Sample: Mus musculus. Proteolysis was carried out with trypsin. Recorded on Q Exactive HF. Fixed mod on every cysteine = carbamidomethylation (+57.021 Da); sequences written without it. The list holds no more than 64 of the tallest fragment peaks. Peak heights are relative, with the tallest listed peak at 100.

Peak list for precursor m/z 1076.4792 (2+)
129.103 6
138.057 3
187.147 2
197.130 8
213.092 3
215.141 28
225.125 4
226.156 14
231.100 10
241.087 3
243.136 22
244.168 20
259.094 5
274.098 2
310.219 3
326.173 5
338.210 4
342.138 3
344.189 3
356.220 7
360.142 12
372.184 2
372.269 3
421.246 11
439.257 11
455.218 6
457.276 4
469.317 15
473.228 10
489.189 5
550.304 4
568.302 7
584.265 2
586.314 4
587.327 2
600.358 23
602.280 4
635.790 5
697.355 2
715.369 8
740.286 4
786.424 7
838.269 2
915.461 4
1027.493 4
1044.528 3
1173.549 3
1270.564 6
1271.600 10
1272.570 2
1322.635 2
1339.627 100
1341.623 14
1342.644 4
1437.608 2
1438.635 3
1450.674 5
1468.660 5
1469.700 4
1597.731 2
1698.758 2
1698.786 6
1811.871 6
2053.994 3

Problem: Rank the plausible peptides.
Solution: EIITEEPS(+79.97)EEEADMPKPK (0.99)

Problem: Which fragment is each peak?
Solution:
ion	m/z
y1-H2O	129.103
a2	215.141
b2-H2O	225.125
y2-H2O	226.156
TE internal	231.100
b2	243.136
y2	244.168
EE internal	259.094
b3-H2O	338.210
b3	356.220
TEE internal	360.142
b4-H2O	439.257
y4	469.317
ITEE internal	473.228
b5-H2O	568.302
b5	586.314
y5	600.358
y7	786.424
y8	915.461
prec-H3PO4(2+)	1027.493
y10	1173.549
y12-H3PO4	1339.627
y12	1437.608
y13-H3PO4	1468.660
y14-H3PO4	1597.731
y15-H3PO4	1698.758

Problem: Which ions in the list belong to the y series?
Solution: y2, y4, y5, y7, y8, y10 and y12.

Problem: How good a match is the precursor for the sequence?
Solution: theoretical_mz=1076.4738; error=+5.0 ppm.